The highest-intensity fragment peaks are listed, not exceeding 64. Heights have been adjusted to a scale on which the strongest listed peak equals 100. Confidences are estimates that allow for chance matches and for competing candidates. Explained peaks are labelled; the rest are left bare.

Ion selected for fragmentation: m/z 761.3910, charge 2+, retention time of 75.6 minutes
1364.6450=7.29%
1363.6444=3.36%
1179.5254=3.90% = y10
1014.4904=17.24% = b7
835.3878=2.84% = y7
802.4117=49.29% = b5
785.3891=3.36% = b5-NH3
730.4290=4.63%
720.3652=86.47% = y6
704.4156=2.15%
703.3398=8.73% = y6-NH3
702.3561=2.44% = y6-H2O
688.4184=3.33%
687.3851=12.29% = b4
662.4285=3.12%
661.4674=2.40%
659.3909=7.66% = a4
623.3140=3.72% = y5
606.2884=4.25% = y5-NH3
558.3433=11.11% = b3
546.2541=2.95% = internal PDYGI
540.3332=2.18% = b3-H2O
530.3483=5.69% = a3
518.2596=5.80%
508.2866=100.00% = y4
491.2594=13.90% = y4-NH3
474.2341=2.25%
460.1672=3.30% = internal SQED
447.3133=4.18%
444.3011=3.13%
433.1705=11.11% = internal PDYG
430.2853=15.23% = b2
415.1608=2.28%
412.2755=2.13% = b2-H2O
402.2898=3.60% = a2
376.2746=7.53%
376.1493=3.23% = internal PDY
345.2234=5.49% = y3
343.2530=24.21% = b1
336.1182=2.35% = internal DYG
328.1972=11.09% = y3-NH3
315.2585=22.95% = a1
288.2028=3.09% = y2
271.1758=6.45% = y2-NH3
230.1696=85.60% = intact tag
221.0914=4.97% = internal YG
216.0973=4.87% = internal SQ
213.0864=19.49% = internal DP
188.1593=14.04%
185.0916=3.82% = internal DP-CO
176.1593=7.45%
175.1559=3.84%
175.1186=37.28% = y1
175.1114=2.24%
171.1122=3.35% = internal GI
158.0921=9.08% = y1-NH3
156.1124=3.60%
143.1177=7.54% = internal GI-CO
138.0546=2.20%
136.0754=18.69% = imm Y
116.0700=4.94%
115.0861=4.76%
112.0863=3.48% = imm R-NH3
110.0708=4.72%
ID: [+229.1629]-LSQEDPDYGIR
Certainty: 99%
Elemental formula: C63[13C]4H105N16[15N]O23; Theoretical neutral mass: 1520.7674 Da; Mass error: +0.0 ppm; Intensity explained: 87%; Bond coverage: 10 of 10; Protein's organism: Homo sapiens

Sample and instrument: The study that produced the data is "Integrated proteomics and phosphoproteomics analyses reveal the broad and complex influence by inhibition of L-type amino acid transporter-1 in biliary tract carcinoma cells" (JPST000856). Sample from Homo sapiens. Sample conditions: strain: KKU-100; material: biliary tract cancer cells; extract: whole proteome. enzyme=trypsin. Analysis was carried out on Q Exactive.